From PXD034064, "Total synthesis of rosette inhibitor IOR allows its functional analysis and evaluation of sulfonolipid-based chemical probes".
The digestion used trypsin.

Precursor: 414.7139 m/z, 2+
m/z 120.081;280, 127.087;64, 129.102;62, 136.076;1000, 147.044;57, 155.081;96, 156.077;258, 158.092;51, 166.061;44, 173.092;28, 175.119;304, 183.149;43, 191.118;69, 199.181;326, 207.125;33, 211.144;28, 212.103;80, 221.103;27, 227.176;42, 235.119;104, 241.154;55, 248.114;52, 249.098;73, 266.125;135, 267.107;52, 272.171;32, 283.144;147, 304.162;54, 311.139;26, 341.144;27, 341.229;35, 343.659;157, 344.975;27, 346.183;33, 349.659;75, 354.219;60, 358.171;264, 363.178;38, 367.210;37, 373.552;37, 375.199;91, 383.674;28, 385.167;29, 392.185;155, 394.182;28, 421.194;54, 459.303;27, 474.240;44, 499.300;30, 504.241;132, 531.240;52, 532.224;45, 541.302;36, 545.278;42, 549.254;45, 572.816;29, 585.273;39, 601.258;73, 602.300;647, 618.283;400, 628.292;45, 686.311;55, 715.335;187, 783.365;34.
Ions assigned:
mz,ion
175.119,y1
304.162,y2
375.199,y3
504.241,y4
618.283,y5
715.335,y6
358.171,y6^2
211.144,b2
158.092,y1-NH3
601.258,y5-NH3
349.659,y6-NH3^2
183.149,a2
341.144,internal-PNE
Candidate: LPNEAER
Certainty: firm
Molecular formula: C34H57N11O13
Intensity explained: 26%
Cleavages seen: 6 of 6
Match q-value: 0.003
Protein's organism: Salpingoeca rosetta
Measured neutral mass: 827.413 Da
Residues whose order the peaks leave open: none
Looks chimeric with: IIGAQGNR, charge 2, m/z 414.74; its peaks: b2 227.176, y3 346.183, y4 474.240, y5 545.278, y6 602.300